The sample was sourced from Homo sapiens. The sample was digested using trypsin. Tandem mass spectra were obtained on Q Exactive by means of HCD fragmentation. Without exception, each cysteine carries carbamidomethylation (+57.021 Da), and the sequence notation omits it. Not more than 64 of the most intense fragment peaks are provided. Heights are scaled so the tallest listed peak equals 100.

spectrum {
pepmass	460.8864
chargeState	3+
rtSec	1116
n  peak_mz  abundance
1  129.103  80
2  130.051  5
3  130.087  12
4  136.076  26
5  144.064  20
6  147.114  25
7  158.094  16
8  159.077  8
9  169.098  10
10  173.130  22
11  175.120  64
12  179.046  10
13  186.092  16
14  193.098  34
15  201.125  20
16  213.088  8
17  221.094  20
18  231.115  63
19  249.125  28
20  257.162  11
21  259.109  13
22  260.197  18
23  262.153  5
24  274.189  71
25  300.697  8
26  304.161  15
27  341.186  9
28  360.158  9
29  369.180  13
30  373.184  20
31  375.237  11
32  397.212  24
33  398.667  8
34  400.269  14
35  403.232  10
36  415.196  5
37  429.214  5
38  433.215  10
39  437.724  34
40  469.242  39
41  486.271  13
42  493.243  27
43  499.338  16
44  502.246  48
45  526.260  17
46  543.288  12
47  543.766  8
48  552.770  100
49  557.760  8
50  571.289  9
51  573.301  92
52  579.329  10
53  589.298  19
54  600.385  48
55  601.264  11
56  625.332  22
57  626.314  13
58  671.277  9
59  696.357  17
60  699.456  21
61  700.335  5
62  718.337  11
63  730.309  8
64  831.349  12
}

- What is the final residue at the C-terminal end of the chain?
  R, that is, arginine.

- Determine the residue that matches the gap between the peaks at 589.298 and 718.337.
  Between the peaks lies a gap of 129.039, matching glutamate (E), for which the residue mass is 129.043.

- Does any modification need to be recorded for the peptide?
  Yes, deamidation on Q7.

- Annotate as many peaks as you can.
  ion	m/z
y1-NH3	158.094
y1	175.120
a2	249.125
y2-NH3	257.162
b2-H2O	259.109
y2	274.189
b3-H2O	360.158
y3	403.232
ERE internal	415.196
y7-NH3++	429.214
y7++	437.724
y8-H2O++	493.243
y8++	502.246
y9-H2O++	543.766
y9++	552.770
y5-H2O	571.289
y5	589.298
y6-H2O	700.335
y6	718.337

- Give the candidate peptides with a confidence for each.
  1. EFTEREQ[+0.9840]GEVR, probability 98%

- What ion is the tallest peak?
  m/z 552.770, ion y9++, the last 9 residues (TEREQGEVR), charge 2+.